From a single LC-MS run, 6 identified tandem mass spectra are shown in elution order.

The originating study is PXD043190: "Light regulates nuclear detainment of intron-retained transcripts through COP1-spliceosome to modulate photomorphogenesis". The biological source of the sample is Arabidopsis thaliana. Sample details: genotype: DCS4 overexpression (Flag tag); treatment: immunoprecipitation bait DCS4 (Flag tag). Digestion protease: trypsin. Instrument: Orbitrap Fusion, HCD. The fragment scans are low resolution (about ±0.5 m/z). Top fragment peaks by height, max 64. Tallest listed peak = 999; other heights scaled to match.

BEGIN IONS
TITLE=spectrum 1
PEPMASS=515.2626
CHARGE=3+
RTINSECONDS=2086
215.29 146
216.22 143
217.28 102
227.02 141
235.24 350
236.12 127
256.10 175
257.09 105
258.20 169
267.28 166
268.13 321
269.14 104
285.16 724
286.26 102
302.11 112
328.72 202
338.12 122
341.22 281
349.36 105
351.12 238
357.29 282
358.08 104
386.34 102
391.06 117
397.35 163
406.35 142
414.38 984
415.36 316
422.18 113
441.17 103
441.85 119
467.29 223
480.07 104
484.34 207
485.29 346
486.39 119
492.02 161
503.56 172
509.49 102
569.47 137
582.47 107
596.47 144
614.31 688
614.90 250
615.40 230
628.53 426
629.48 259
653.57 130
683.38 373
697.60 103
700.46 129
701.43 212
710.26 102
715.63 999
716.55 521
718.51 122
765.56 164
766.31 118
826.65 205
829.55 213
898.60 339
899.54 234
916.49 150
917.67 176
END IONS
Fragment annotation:
mz,ion
267.28,b(2)-H2O
285.16,b(2)
357.29,y(3)
386.34,a(3)
414.38,y(4)
467.29,b(4)-H2O
485.29,b(4)
486.39,b(4) iso1
509.49,prec-H2O+++
614.31,b(5)
628.53,y(6)
683.38,b(6)-H2O
701.43,b(6)
715.63,y(7)
716.55,y(7) iso1
829.55,b(7)
916.49,b(8)
Peptide: FHEAESQSITGPLK
Match confidence: 99%
Bonds covered: 8 of 13
Precursor neutral mass: 1542.766 Da

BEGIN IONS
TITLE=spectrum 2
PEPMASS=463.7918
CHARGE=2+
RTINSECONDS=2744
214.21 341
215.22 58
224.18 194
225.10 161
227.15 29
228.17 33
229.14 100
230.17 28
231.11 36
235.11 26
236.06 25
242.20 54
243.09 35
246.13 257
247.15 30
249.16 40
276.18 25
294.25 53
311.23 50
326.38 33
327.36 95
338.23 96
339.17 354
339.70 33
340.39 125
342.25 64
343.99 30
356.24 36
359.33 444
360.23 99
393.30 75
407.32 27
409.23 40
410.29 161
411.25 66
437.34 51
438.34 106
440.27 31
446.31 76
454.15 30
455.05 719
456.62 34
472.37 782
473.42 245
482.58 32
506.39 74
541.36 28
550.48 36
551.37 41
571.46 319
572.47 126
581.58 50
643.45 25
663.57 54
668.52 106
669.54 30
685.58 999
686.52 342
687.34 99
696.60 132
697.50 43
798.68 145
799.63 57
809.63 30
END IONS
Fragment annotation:
mz,ion
214.21,a(2)
224.18,b(2)-H2O
229.14,y(2)-NH3
242.20,b(2)
246.13,y(2)
338.23,b(3)-H2O
339.17,b(3)-NH3
342.25,y(3)-NH3
356.24,b(3)
359.33,y(3)
360.23,y(3) iso1
437.34,b(4)-H2O
438.34,b(4)-NH3
455.05,prec-H2O++
472.37,y(4)
473.42,y(4) iso1
550.48,b(5)-H2O
551.37,b(5)-NH3
571.46,y(5)
572.47,y(5) iso1
663.57,b(6)-H2O
668.52,y(6)-NH3
669.54,y(6)-NH3 iso1
685.58,y(6)
686.52,y(6) iso1
798.68,y(7)
799.63,y(7) iso1
Peptide: QLNVLLAR
Match confidence: 99%
Bonds covered: 6 of 7
Precursor neutral mass: 925.569 Da

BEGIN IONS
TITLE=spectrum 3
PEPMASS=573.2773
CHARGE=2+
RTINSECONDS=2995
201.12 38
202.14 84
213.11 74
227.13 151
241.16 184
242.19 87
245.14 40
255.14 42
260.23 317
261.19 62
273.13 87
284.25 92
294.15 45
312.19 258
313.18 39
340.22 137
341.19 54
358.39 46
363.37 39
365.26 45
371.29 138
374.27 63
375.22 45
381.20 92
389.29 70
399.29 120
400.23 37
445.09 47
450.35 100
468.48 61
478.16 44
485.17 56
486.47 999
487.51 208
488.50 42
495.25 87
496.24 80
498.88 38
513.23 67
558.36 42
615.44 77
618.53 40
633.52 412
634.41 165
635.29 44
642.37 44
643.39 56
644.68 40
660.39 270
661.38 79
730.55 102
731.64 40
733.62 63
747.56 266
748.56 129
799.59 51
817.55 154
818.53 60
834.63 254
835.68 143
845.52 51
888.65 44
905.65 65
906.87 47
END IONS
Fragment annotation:
mz,ion
241.16,b(2)
260.23,y(2)
284.25,a(3)
294.15,b(3)-H2O
312.19,b(3)
371.29,a(4)
381.20,b(4)-H2O
389.29,y(3)
399.29,b(4)
400.23,b(4) iso1
468.48,y(4)-H2O
486.47,y(4)
487.51,y(4) iso1
495.25,b(5)-H2O
513.23,b(5)
615.44,y(5)-H2O
633.52,y(5)
634.41,y(5) iso1
642.37,b(6)-H2O
643.39,b(6)-NH3
660.39,b(6)
661.38,b(6) iso1
730.55,y(6)-NH3
731.64,y(6)-NH3 iso1
747.56,y(6)
748.56,y(6) iso1
817.55,y(7)-NH3
818.53,y(7)-NH3 iso1
834.63,y(7)
835.68,y(7) iso1
888.65,y(8)-NH3
905.65,y(8)
Peptide: [-17.0265]-QEASNFPELK
Match confidence: 99%
Bonds covered: 7 of 9
Precursor neutral mass: 1144.540 Da

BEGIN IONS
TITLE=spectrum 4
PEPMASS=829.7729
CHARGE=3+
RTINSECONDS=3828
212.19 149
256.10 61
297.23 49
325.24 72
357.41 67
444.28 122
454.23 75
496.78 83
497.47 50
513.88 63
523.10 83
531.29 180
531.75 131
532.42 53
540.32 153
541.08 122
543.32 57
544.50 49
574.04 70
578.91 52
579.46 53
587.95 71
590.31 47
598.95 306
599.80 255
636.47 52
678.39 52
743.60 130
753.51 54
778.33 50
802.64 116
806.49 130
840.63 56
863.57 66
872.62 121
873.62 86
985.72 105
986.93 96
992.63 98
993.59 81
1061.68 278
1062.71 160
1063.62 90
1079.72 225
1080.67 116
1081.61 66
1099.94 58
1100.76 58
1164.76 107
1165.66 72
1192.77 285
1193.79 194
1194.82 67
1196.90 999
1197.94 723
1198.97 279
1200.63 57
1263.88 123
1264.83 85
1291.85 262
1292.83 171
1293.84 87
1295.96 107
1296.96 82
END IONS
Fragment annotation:
mz,ion
357.41,y(3)
587.95,b(11)-H2O++
598.95,y(11)++
678.39,b(6)
743.60,y(7)
806.49,b(7)
863.57,b(8)
872.62,y(8)
873.62,y(8) iso1
985.72,y(9)
992.63,b(9)
1061.68,b(10)-H2O
1062.71,b(10)-H2O iso1
1079.72,b(10)
1080.67,b(10) iso1
1099.94,y(10)
1192.77,b(11)
1193.79,b(11) iso1
1196.90,y(11)
1197.94,y(11) iso1
1291.85,b(12)
1292.83,b(12) iso1
1295.96,y(12)
1296.96,y(12) iso1
Peptide: FRGESTQGESIVPNIESIVSPIK
Match confidence: 99%
Bonds covered: 12 of 22
Precursor neutral mass: 2486.297 Da

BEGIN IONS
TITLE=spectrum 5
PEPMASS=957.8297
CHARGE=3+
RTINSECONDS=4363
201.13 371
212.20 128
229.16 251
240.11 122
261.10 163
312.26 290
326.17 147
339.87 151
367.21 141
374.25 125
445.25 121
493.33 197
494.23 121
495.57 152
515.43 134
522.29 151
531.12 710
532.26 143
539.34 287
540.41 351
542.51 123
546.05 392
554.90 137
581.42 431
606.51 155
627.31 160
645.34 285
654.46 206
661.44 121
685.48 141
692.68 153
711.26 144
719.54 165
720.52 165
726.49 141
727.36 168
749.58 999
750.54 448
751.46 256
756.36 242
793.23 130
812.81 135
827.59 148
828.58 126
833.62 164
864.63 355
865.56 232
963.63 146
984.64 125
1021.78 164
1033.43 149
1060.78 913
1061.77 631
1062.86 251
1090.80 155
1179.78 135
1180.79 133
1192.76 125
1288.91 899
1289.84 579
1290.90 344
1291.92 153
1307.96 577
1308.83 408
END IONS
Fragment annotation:
mz,ion
212.20,a(2)
240.11,b(2)
493.33,b(5)
531.12,y(10)++
539.34,y(5)
554.90,b(11)++
606.51,b(6)
654.46,b(14)++
711.26,b(15)++
719.54,b(7)
726.49,y(13)++
749.58,y(7)
750.54,y(7) iso1
833.62,b(8)
864.63,y(8)
865.56,y(8) iso1
963.63,y(9)
1021.78,b(10)
1060.78,y(10)
1061.77,y(10) iso1
1090.80,b(11)-H2O
1179.78,b(12)
1288.91,y(12)
1289.84,y(12) iso1
1307.96,b(14)
1308.83,b(14) iso1
Peptide: [-17.0265]-QKPGVIINMGSAAGLYPMPVDPIYAASK
Match confidence: 99%
Bonds covered: 16 of 27
Precursor neutral mass: 2870.467 Da

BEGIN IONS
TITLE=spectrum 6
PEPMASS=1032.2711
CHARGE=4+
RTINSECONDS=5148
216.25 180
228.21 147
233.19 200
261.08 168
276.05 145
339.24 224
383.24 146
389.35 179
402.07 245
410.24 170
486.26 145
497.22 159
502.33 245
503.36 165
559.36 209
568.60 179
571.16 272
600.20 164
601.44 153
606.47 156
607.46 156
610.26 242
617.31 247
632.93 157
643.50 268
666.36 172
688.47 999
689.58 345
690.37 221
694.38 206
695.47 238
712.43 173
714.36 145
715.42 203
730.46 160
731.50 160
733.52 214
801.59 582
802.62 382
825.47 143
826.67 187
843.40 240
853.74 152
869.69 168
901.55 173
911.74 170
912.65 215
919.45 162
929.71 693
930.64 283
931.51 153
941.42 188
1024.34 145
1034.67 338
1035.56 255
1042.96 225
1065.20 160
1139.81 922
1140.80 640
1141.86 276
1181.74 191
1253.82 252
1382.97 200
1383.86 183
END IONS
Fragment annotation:
mz,ion
233.19,a(2)
261.08,b(2)
389.35,y(3)
502.33,y(4)
688.47,y(6)
689.58,y(6) iso1
715.42,b(7)-H2O
733.52,b(7)
801.59,y(7)
802.62,y(7) iso1
901.55,b(9)-H2O
911.74,y(8)-H2O
912.65,y(8)-NH3
919.45,b(9)
929.71,y(8)
930.64,y(8) iso1
1034.67,b(10)
1035.56,b(10) iso1
1042.96,y(9)
1139.81,y(10)
1140.80,y(10) iso1
1181.74,b(11)
1253.82,y(11)
1382.97,y(12)
1383.86,y(12) iso1
Peptide: M[+15.9949]ISSGLQSVDFYAINTDSQALLQSSAENPLQIGELLTR
Match confidence: 90%
Bonds covered: 14 of 37
Precursor neutral mass: 4125.055 Da